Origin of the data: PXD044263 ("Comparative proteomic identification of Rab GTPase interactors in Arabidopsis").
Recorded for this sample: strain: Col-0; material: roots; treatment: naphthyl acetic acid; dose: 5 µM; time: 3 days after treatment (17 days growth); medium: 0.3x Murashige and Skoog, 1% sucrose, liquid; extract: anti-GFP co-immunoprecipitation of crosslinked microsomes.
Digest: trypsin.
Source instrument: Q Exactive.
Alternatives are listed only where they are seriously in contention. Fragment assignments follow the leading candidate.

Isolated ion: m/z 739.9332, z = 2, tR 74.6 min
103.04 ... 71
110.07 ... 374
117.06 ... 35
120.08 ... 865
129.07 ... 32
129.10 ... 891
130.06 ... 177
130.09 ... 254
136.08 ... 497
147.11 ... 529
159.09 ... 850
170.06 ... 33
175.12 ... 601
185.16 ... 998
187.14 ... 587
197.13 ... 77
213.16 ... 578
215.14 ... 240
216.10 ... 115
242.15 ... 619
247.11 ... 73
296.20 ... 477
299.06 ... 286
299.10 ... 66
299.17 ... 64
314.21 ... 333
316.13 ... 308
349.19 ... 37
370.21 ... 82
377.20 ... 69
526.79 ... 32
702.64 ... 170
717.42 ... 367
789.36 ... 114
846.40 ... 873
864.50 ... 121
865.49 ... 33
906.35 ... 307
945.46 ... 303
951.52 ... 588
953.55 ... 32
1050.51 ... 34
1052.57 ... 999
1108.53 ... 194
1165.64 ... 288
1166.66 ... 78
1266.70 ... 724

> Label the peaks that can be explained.
y1 (175.12); y6 (717.42); y7 (864.50); y8 (951.52); y9 (1052.57); y9++ (526.79); y10 (1165.64); y11 (1266.70); b2 (213.16); b3 (314.21); b3-H2O (296.20); a2 (185.16); int. TI-CO (187.14); int. TI-H2O (197.13); int. TI (215.14); imm. F (120.08)

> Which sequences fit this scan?
IVTITSFSVIKDR
ID confidence: 0.99

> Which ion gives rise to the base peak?
Ion: y9. m/z: 1052.57. Corresponds to the last 9 residues (TSFSVIKDR), charge 1+.